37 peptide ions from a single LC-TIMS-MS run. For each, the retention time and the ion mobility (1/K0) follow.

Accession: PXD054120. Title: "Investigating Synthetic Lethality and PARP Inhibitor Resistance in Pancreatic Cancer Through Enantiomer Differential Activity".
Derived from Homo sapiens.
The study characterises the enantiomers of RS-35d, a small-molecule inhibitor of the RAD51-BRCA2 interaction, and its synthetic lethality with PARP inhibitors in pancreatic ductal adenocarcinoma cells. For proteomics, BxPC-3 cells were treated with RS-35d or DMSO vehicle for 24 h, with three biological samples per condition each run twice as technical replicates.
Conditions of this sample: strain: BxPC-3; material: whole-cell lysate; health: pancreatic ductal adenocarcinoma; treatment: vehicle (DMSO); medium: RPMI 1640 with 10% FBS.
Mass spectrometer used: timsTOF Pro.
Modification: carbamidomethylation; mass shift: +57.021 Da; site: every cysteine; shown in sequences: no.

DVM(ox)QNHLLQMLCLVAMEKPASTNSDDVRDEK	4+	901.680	46.4	1.080
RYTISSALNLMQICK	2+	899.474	41.0	1.138
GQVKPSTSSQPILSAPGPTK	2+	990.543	23.2	1.152
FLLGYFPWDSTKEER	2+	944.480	47.5	1.210
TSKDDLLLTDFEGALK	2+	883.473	45.0	1.117
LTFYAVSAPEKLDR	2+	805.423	34.0	1.134
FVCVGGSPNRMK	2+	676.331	20.9	0.999
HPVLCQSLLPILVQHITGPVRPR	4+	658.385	44.7	0.908
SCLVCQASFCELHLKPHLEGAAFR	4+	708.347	36.6	1.007
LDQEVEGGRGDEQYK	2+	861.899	16.7	1.092
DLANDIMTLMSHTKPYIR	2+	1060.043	52.9	1.334
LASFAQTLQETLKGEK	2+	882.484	41.0	1.183
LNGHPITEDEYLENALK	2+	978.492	35.1	1.171
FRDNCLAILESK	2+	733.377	31.2	1.027
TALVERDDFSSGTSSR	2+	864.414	22.1	1.087
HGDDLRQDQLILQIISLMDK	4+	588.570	58.5	0.845
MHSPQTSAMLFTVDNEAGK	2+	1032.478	32.8	1.176
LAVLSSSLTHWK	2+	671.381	34.6	1.044
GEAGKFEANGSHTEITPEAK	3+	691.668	18.7	0.962
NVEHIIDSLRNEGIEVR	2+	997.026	38.5	1.199
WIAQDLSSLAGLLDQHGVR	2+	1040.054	53.8	1.316
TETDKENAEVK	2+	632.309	11.3	0.943
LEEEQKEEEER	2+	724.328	11.9	1.003
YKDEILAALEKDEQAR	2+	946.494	33.9	1.125
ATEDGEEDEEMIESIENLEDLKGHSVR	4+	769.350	44.1	0.968
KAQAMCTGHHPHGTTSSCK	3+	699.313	7.2	0.853
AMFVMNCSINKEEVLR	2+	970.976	35.3	1.201
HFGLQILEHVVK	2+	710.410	37.1	1.054
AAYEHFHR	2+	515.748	12.1	0.851
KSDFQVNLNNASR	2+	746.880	22.7	0.992
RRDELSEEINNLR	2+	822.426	26.0	1.033
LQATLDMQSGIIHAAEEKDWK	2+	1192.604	37.9	1.274
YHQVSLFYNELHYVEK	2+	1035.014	36.1	1.285
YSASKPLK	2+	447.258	11.1	0.805
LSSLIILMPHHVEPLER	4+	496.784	39.7	0.861
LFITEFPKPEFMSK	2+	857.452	44.4	1.138
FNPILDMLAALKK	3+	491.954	56.2	0.780